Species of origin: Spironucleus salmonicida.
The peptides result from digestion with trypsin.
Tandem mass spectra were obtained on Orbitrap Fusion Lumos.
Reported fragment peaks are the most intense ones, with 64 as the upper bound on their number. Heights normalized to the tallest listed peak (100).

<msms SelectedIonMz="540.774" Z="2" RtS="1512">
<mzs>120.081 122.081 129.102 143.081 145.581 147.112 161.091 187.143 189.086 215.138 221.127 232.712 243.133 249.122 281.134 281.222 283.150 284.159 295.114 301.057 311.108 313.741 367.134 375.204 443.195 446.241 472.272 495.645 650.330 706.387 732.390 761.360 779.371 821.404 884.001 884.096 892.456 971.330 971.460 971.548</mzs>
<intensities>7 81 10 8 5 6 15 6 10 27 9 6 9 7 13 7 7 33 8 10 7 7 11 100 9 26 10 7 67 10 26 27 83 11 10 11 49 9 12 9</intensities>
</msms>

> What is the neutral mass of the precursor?
The calculation (m/z − 1.00728) × 2 returns 1079.533 Da.

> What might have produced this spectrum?
STLEGFAPMK (confidence 99%)

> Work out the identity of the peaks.
147.11 y1; 375.20 y3; 446.24 y4; 650.33 y6; 779.37 y7; 892.46 y8; 189.09 b2; 129.10 y1-H2O; 761.36 y7-H2O; 284.16 b3-H2O; 161.09 a2; 187.14 int TL-CO; 215.14 int TL; 243.13 int LE; 120.08 immonium F

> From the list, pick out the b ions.
b2.

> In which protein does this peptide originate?
Ribosome biogenesis protein BMS1/TSR1 C-terminal domain-containing protein (SS50377_17687, V6LG78), residues 330 to 339 (shared; other genes: 1).